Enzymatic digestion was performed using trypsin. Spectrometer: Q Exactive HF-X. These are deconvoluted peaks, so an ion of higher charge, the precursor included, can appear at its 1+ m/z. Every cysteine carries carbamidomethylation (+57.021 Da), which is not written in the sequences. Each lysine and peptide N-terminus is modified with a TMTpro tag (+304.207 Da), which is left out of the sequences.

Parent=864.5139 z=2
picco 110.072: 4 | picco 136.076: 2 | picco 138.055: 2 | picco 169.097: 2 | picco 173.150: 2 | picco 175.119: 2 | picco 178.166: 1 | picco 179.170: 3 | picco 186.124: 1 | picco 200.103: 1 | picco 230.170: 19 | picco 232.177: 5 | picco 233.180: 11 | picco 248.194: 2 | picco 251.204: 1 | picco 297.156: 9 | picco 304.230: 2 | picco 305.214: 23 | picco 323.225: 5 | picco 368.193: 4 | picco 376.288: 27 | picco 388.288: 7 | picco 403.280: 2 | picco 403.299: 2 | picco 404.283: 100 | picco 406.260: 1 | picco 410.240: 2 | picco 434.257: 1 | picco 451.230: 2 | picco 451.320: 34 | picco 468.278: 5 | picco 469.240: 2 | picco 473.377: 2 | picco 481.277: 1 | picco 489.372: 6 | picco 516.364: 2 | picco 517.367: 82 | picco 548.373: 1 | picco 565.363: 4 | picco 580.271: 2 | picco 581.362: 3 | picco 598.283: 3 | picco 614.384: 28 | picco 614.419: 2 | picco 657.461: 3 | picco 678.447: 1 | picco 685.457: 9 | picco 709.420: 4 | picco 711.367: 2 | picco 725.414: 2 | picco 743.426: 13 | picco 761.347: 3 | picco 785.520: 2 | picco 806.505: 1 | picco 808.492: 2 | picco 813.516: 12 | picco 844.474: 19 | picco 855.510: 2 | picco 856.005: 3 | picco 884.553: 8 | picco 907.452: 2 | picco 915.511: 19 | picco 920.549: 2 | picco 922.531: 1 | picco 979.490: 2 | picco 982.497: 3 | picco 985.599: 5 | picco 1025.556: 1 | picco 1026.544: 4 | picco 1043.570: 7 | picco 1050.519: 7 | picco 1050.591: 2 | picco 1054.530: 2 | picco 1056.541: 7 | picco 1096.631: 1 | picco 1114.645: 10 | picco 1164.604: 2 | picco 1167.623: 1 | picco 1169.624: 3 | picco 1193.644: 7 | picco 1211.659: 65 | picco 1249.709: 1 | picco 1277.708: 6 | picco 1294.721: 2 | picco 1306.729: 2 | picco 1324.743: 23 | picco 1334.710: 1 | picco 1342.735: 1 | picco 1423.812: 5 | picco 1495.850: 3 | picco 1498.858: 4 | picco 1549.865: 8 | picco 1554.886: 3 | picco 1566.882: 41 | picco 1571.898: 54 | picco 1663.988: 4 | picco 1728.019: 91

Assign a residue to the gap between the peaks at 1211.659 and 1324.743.
A gap of 113.084 fits leucine or isoleucine (L/I), residue mass 113.084.

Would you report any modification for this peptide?
No, none to report.

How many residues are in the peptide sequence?
Number of residues: 10.

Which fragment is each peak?
404.283: b1
1728.019: precursor
517.367: b2
1211.659: y8
451.320: y1
614.384: y2
376.288: a1
305.214: whole tag
1324.743: y9
844.474: y4
915.511: y5
743.426: y3
813.516: b5
1114.645: b8
685.457: b4
297.156: internal-PAQ
884.553: b6
1043.570: y6
1193.644: y8-H2O
489.372: a2
1277.708: b9
985.599: b7
1026.544: y6-NH3
368.193: internal-PAQA
856.005: precursor-NH3^2+
598.283: internal-PAQATE
657.461: a4
1306.729: y9-H2O
614.419: b3
136.076: Imm-Y
855.510: precursor-H2O^2+
725.414: y3-H2O
410.240: internal-LPAQ
785.520: a5
169.097: internal-PA
469.240: internal-PAQAT
1096.631: b8-H2O
1249.709: a9
1025.556: y6-H2O
200.103: internal-AQ

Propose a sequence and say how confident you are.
{"VLPAQATEYK": "very strong, 99%"}

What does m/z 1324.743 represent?
At m/z 1324.743 the ion is y9, which denotes the last 9 residues (LPAQATEYK), charge 1+.

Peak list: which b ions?
b1, b2, b3, b4, b5, b6, b7, b8 and b9.